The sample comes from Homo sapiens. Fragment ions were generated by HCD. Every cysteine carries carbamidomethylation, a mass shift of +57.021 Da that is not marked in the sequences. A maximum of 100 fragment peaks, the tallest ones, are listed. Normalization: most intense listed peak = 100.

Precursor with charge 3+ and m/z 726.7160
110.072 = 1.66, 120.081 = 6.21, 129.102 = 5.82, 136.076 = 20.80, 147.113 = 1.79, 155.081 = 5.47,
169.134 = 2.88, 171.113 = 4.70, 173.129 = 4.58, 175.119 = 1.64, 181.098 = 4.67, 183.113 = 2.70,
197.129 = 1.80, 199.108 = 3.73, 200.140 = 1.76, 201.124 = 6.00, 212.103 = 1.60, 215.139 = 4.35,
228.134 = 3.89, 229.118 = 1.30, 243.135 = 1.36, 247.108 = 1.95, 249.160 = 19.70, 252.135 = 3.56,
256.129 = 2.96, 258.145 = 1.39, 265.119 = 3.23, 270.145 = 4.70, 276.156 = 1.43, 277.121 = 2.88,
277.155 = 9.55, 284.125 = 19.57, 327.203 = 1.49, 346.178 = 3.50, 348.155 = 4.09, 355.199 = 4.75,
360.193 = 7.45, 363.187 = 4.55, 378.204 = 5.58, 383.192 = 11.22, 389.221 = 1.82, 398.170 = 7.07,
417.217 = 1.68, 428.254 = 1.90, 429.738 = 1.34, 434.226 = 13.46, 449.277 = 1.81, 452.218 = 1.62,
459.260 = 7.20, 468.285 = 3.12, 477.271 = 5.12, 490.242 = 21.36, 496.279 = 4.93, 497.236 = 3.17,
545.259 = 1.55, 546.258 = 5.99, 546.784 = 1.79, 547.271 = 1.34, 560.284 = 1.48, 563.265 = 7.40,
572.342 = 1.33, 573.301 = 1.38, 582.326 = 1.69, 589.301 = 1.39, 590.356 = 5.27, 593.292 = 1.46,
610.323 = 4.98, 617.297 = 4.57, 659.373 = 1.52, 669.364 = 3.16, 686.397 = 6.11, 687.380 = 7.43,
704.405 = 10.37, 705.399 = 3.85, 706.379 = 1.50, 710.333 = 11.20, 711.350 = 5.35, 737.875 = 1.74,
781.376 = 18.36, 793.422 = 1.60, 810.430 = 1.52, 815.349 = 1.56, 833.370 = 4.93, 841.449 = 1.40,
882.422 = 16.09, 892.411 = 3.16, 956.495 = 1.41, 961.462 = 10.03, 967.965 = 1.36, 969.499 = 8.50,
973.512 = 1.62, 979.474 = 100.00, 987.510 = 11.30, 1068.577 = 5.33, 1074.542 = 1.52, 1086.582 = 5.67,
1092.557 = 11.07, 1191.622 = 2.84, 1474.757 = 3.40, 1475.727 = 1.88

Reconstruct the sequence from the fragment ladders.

The precursor's neutral mass is 2177.126 Da, given m/z 726.7160 and charge 3+.

y ladder, starting at 19.018 for water plus a proton, read from the C-terminus:
y1 147.113: +128.095 = K
y2 276.156: +129.043 = E
y3 363.187: +87.031 = S
y4 434.226: +71.039 = A
y5 563.265: +129.039 = E
y6 710.333: +147.068 = F
y7 781.376: +71.043 = A
y8 882.422: +101.046 = T
y9 979.474: +97.052 = P
y10 1092.557: +113.083 = L/I
y11 1191.622: +99.065 = V
y? 1474.757: +283.135 = a mass that would fit P + W
From the last y ion to the whole peptide (MH+): 703.38 = an open gap

Reading from the N-terminal end, the b series starts at a proton (1.007):
b2 277.155: +276.148 = a mass that would fit L/I + Y
b3 378.204: +101.049 = T
b4 477.271: +99.067 = V
b5 590.356: +113.085 = L/I
b6 704.405: +114.049 = N
b? 987.510: +283.105 = an open gap
b? 1086.582: +99.072 = V

From these steps alone: [gap 276.148]TVLN[gap 283.105]VLPTAFEASEK. L = Leu or Ile.

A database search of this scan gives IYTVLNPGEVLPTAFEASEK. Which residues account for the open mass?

Gap 276.148 -> IY (276.147)
Gap 283.105 -> PGE (283.117)
Its calculated mass is 2177.126 Da, and the precursor gives 2177.126.

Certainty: 99%
Ion assignments:
979.474: y9
490.242: y9²⁺
136.076: Y immonium
249.160: a2
284.125: internal PGE
781.376: y7
882.422: y8
434.226: y4
987.510: b9
383.192: internal PGEV
710.333: y6
1092.557: y10
704.405: b6
961.462: y9-H2O
277.155: b2
969.499: b9-H2O
360.193: b3-H2O
687.380: b6-NH3
563.265: y5
459.260: b4-H2O
398.170: internal NPGE
120.081: F immonium
686.397: b6-H2O
201.124: internal TV
546.258: internal PTAFE
129.102: y1-H2O
1086.582: b10
378.204: b3
155.081: internal PG
1068.577: b10-H2O
590.356: b5
477.271: b4
496.279: internal PGEVL
171.113: internal PT-CO
270.145: internal PTA
181.098: internal PT-H2O
173.129: internal TV-CO
617.297: internal PTAFEA
363.187: y3
348.155: internal AFE
228.134: internal LN
199.108: internal PT
252.135: internal PTA-H2O
1474.757: y14
265.119: internal YT
277.121: internal FE
1191.622: y11
183.113: internal TV-H2O
247.108: internal YT-H2O
428.254: internal TVLN
449.277: a4
147.113: y1
546.784: y10²⁺
200.140: internal LN-CO
737.875: y14²⁺
417.217: internal PTAF
212.103: internal NP
545.259: y5-H2O
1074.542: y10-H2O
327.203: internal VLN
276.156: y2
841.449: b8-NH3
258.145: y2-H2O
572.342: b5-H2O
229.118: internal EV